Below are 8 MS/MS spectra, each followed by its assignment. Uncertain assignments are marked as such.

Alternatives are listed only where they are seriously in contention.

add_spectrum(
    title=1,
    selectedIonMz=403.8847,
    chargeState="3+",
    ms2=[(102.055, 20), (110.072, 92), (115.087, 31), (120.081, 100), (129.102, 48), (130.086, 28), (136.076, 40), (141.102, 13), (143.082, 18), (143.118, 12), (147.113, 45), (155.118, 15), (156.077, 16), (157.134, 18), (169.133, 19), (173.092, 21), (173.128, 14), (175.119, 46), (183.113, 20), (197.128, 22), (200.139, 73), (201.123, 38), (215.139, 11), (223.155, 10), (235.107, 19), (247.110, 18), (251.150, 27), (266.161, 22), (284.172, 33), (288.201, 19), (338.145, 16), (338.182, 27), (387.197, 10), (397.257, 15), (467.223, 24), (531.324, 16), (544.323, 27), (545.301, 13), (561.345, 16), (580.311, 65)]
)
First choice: AEHLGSAFLHK
Estimated probability: 99%
Theoretical neutral mass: 1208.6302 Da; Precursor mass error: +1.7 ppm; Share of listed intensity explained: 41%; Bond coverage: 5 of 10; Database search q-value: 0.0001; Organism: Danio rerio
Annotated peaks:
147.11,y1 +K
284.17,y2 +H
397.26,y3 +L
544.32,y4 +F
338.15,b3 +AEH
129.10,y1-H2O
130.09,y1-NH3
266.16,y2-H2O
173.09,a2
102.06,immonium E
110.07,immonium H
120.08,immonium F

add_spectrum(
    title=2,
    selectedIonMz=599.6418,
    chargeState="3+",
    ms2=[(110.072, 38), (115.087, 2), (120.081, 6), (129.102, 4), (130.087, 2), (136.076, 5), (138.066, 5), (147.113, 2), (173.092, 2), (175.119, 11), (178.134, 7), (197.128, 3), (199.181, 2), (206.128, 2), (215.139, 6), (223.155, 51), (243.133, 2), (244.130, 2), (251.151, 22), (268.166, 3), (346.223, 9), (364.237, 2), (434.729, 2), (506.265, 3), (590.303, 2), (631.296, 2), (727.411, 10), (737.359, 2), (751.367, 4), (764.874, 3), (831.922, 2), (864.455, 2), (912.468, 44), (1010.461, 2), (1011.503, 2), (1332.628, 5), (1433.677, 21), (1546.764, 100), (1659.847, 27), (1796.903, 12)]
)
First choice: HILTAAYDTGFRFER
Estimated probability: 99%
Theoretical neutral mass: 1795.9006 Da; Precursor mass error: +1.7 ppm; Share of listed intensity explained: 87%; Bond coverage: 7 of 14; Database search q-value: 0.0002; Organism: Danio rerio
Annotated peaks:
175.12,y1 +R
912.47,y7
631.30,y10++ +AYD
1332.63,y11 +A
1433.68,y12 +T
1546.76,y13 +L
1659.85,y14 +I
251.15,b2 +HI
364.24,b3 +L
590.30,y4-NH3
1010.46,y8-NH3
764.87,y13-H2O++
346.22,b3-H2O
223.16,a2
1796.90,parent
173.09,TA internal
197.13,LT-H2O internal
215.14,LT internal
244.13,TAA internal
110.07,immonium H
120.08,immonium F
136.08,immonium Y

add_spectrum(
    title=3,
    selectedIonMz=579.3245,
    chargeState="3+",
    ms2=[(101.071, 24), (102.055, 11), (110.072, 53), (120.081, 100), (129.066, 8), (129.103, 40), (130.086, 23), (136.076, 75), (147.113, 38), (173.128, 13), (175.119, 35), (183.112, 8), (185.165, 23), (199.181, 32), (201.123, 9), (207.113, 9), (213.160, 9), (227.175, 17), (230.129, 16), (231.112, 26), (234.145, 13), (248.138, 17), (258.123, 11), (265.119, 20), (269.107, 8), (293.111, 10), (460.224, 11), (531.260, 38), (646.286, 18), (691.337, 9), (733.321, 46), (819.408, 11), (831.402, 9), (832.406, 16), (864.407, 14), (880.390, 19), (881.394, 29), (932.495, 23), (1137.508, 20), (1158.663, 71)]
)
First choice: YTVVDLLRTPQM(+15.99)RK
Estimated probability: 90%
Theoretical neutral mass: 1734.9451 Da; Precursor mass error: +3.8 ppm; Share of listed intensity explained: 32%; Bond coverage: 4 of 13; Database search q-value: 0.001; Organism: Danio rerio
Annotated peaks:
147.11,y1 +K
932.50,y7
265.12,b2 +YT
1158.66,b10
129.10,y1-H2O
130.09,y1-NH3
101.07,immonium Q
136.08,immonium Y

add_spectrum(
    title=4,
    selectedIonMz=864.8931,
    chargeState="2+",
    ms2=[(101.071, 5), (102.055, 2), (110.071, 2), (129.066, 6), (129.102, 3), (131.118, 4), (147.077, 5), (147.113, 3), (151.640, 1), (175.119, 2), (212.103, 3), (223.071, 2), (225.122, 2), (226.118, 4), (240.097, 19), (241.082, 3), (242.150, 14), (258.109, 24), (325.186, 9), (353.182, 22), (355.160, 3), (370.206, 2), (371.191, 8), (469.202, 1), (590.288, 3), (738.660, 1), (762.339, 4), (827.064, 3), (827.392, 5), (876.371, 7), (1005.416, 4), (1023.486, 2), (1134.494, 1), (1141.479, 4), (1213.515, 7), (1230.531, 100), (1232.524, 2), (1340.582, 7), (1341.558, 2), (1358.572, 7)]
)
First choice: EQLQPQENGDRNTEA
Estimated probability: 99%
Theoretical neutral mass: 1727.7711 Da; Precursor mass error: +0.3 ppm; Share of listed intensity explained: 80%; Bond coverage: 7 of 14; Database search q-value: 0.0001; Organism: Danio rerio
Annotated peaks:
590.29,y5
762.34,y7 +GD
876.37,y8 +N
1005.42,y9 +E
1230.53,y11 +PQ
1358.57,y12 +Q
258.11,b2 +EQ
371.19,b3 +L
1213.52,y11-NH3
1340.58,y12-H2O
1341.56,y12-NH3
240.10,b2-H2O
241.08,b2-NH3
353.18,b3-H2O
102.06,a1
226.12,QP internal
242.15,QL internal
355.16,PQE internal
370.21,QLQ internal
469.20,PQEN internal
101.07,immonium Q

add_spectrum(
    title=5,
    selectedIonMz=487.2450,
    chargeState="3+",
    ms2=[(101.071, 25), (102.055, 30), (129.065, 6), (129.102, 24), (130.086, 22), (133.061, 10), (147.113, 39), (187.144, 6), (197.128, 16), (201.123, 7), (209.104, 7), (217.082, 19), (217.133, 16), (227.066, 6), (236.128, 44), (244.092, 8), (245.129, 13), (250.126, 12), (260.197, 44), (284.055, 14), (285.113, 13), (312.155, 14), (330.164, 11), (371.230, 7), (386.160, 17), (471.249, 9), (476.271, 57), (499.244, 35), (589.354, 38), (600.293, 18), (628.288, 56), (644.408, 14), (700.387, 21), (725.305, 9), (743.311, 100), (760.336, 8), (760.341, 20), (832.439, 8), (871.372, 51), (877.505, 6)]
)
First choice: QEDLQEQTDLIK
Estimated probability: 45%
Alternative assignments: QEDLQEQTDIIK - 45%
The I/L forms fit the peaks equally well.
Annotated peaks (best match):
147.11,y1 +K
260.20,y2 +I
187.14,y3++ +L
589.35,y5 +TD
743.31,b6
871.37,b7 +Q
129.10,y1-H2O
130.09,y1-NH3
700.39,y6-NH3
725.31,b6-H2O
101.07,a1
217.08,TD internal
312.16,TDL-H2O internal
330.16,TDL internal
102.06,immonium E

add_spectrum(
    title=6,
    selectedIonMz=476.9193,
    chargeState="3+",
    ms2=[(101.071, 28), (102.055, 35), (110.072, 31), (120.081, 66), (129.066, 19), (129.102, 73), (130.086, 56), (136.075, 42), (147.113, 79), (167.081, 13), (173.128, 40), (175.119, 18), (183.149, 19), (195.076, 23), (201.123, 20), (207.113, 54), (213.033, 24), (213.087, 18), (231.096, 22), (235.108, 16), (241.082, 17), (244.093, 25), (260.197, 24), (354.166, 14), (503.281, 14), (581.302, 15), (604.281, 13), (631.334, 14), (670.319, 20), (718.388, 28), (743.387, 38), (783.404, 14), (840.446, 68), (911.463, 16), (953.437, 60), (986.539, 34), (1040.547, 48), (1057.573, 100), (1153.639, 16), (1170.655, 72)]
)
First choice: EELARQAQDQLK
Estimated probability: 99%
Theoretical neutral mass: 1427.7369 Da; Precursor mass error: -0.5 ppm; Share of listed intensity explained: 51%; Bond coverage: 7 of 11; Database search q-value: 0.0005; Organism: Danio rerio
Annotated peaks:
147.11,y1 +K
260.20,y2 +L
503.28,y4 +DQ
631.33,y5 +Q
986.54,y8 +RQA
1057.57,y9 +A
1170.66,y10 +L
129.10,y1-H2O
130.09,y1-NH3
1040.55,y9-NH3
1153.64,y10-NH3
241.08,b2-H2O
354.17,b3-H2O
581.30,b5-H2O
102.06,a1
231.10,a2
244.09,QD internal
101.07,immonium Q

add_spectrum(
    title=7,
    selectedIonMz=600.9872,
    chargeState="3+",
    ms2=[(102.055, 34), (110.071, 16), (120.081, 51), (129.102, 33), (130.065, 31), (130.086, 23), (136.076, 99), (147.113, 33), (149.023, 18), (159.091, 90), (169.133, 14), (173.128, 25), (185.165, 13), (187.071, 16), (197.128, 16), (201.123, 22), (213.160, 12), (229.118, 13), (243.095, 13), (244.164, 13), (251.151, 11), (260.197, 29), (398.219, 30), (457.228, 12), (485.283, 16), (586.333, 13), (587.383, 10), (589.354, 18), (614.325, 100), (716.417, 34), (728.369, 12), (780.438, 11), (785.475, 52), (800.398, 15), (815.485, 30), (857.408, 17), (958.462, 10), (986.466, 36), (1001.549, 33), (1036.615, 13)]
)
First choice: RLNTEWGEVEDLVLK
Estimated probability: 99%
Theoretical neutral mass: 1799.9418 Da; Precursor mass error: -1.1 ppm; Share of listed intensity explained: 56%; Bond coverage: 7 of 14; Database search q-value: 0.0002; Organism: Danio rerio
Annotated peaks:
147.11,y1 +K
260.20,y2 +L
716.42,y6
815.49,y7 +V
1001.55,y9 +GE
485.28,b4
614.33,b5 +E
800.40,b6 +W
986.47,b8 +GE
129.10,y1-H2O
130.09,y1-NH3
586.33,a5
185.17,LV-CO internal
187.07,GE internal
201.12,EV-CO internal
213.16,LV internal
229.12,EV internal
457.23,VEDL internal
102.06,immonium E
159.09,immonium W

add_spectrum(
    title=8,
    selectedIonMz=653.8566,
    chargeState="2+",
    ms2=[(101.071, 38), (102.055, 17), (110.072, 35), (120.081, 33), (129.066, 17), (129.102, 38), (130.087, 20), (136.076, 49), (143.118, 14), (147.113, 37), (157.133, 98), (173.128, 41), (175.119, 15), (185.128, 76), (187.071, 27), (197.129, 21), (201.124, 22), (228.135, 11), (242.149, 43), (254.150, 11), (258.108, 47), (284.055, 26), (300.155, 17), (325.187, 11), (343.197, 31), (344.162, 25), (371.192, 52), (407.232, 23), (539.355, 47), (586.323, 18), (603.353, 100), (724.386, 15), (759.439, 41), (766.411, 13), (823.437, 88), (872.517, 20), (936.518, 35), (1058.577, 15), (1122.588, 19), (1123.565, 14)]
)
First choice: IAGEIGYPVM(+15.99)IK
Estimated probability: 99%
Theoretical neutral mass: 1305.7003 Da; Precursor mass error: -1.2 ppm; Share of listed intensity explained: 80%; Bond coverage: 8 of 11; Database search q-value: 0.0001; Organism: Danio rerio
Annotated peaks:
147.11,y1 +K
407.23,y3 +M(+15.99)I
603.35,y5 +PV
766.41,y6 +Y
823.44,y7 +G
936.52,y8 +I
1122.59,y10 +GE
185.13,b2 +IA
242.15,b3 +G
371.19,b4 +E
129.10,y1-H2O
130.09,y1-NH3
539.36,y5-CH4SO
586.32,y5-NH3
759.44,y7-CH4SO
872.52,y8-CH4SO
157.13,a2
343.20,a4
101.07,AG-CO internal
129.07,AG internal
187.07,GE internal
197.13,PV internal
258.11,AGE internal
300.16,GEI internal
344.16,PVM(+15.99) internal
102.06,immonium E
136.08,immonium Y

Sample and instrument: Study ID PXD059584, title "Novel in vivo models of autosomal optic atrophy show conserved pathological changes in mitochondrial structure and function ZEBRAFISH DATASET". Derived from Danio rerio. Enzymatic digestion was performed using trypsin. Acquisition was done on Q Exactive. The software merged each recognised isotope cluster into one peak at charge 1.